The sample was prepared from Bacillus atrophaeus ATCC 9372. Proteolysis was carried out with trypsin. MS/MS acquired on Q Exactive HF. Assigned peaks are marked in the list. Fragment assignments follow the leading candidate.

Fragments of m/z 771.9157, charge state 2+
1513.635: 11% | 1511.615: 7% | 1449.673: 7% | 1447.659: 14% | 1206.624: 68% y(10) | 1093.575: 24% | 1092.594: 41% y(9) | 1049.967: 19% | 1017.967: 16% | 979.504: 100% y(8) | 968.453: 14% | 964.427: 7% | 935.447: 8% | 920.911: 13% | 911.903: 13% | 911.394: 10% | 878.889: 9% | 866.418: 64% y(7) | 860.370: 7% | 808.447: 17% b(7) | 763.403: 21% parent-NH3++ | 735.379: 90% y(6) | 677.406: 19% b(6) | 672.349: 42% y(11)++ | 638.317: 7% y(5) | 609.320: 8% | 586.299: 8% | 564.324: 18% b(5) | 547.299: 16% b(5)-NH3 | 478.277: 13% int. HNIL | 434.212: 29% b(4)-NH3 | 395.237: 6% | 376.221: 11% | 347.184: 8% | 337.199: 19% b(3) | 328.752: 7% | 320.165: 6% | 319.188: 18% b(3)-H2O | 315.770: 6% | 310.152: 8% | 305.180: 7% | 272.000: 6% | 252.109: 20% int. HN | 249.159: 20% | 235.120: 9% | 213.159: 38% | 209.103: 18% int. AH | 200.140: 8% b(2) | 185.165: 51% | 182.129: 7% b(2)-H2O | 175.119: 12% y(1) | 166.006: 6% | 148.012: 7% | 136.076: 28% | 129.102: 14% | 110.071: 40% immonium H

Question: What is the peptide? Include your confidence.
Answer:
1. KAHNILMPTFSQR	confident, 99%

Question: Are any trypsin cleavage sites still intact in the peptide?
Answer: 1, located after K1.

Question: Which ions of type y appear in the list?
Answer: y1, y5, y6, y7, y8, y9, y10 and y11.